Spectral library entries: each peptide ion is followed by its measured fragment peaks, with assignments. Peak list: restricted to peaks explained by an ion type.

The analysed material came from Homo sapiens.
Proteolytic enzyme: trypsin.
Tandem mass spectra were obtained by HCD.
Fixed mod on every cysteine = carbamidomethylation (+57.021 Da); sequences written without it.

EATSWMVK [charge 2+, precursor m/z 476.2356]
129.103 26 <y_1-H2O+>
130.087 45 <y_1-NH3+>
147.114 89 <y_1+>
159.093 45 <imm(W)>
161.093 20 <int(TS-CO)>
171.078 11 <int(TS-H2O)>
173.093 48 <a_2+>
183.078 41 <b_2-H2O+>
189.088 15 <int(TS)>
201.088 15 <b_2+>
203.123 12 <int(MV-CO)>
228.172 9 <y_2-H2O+>
231.118 7 <int(MV)>
246.128 9 <int(SW-CO)>
246.183 74 <y_2+>
256.109 5 <int(SW-H2O)>
274.120 31 <int(SW)>
284.126 22 <b_3-H2O+>
290.135 5 <int(WM-CO)>
302.137 1 <b_3+>
318.129 19 <int(WM)>
357.159 14 <int(TSW-H2O)>
367.192 1 <y_6-H2O++>
371.158 8 <b_4-H2O+>
375.169 19 <int(TSW)>
377.224 81 <y_3+>
387.151 1 <int(SWM-H2O)>
405.162 25 <int(SWM)>
417.198 6 <int(WMV)>
504.231 5 <int(SWMV)>
506.212 9 <int(TSWM)>
546.275 1 <y_4-NH3+>
557.238 14 <b_5-H2O+>
563.305 93 <y_4+>
632.327 6 <y_5-H2O+>
650.337 100 <y_5+>
688.278 2 <b_6-H2O+>
733.374 4 <y_6-H2O+>
751.386 62 <y_6+>
822.419 9 <y_7+>
Assignment confidence: 99%

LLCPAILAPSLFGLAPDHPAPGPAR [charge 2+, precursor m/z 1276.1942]
133.043 13 <imm(C(cam))>
141.102 2 <int(PA-CO)>
169.097 11 <int(PA)>
175.119 3 <y_1+>
199.181 2 <a_2+>
227.175 9 <b_2+>
274.122 4 <int(LC)>
282.181 28 <int(PAI)>
298.176 2 <int(PSL)>
298.212 4 <int(AIL)>
329.128 29 <int(CPA)>
343.209 2 <y_3+>
359.213 3 <a_3+>
387.206 29 <b_3+>
395.265 19 <int(PAIL)>
442.212 21 <int(LCPA)>
466.302 12 <int(PAILA)>
480.256 3 <y_5-NH3+>
484.257 3 <b_4+>
497.283 15 <y_5+>
527.301 12 <a_5+>
555.296 26 <b_5+>
568.320 3 <y_6+>
640.384 8 <a_6+>
665.372 23 <y_7+>
668.380 18 <b_6+>
753.471 2 <a_7+>
781.463 4 <b_7+>
785.407 2 <y_8-NH3+>
802.431 100 <y_8+>
850.447 7 <y_17++>
852.500 3 <b_8+>
885.966 3 <y_18++>
997.487 2 <y_10-NH3+>
1014.510 20 <y_10+>
1083.098 3 <y_22++>
1085.549 11 <y_11+>
1198.627 3 <y_12+>
1255.654 12 <y_13+>
1402.719 13 <y_14+>
1515.799 4 <y_15+>
1602.841 7 <y_16+>
1681.886 5 <y_17-H2O+>
1682.867 6 <y_17-NH3+>
1699.890 94 <y_17+>
1753.903 2 <y_18-NH3+>
1770.924 30 <y_18+>
1866.011 2 <y_19-H2O+>
1884.010 24 <y_19+>
1997.093 4 <y_20+>
Assignment confidence: 99%